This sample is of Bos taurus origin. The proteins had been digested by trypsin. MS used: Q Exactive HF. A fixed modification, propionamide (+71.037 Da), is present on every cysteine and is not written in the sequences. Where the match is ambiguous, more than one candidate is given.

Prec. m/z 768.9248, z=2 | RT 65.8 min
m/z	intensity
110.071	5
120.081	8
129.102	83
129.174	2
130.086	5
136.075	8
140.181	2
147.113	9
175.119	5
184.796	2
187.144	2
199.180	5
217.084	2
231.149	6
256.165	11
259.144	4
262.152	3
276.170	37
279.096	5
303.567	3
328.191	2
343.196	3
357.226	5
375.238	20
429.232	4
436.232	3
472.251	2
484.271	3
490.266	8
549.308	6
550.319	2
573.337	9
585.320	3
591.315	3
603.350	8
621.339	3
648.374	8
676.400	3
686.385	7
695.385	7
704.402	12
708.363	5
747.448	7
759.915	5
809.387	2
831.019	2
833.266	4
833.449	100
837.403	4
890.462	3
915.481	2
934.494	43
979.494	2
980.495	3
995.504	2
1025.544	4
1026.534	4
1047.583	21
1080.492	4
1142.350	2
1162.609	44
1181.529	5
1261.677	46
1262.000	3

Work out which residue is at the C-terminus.
Arginine (R)

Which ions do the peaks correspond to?
imm(F)	120.081
imm(Y)	136.075
y1	175.119
b2-17	259.144
y2	262.152
b2	276.170
internal KVD	343.196
b3-18	357.226
b3	375.238
internal VDLT	429.232
b4-18	472.251
b4	490.266
y5	573.337
b5	603.350
a6	676.400
b6-18	686.385
y12(2+)	695.385
b6	704.402
precursor-18(2+)	759.915
y7	833.449
y8	934.494
y9	1047.583
b10	1162.609
y11	1261.677

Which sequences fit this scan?
FKVDLTPYPTISR, probability 0.99

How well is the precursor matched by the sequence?
Calculated m/z: 768.9247; error: +0.2 ppm.

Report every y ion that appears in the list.
y1, y2, y5, y7, y8, y9, y11 and y12.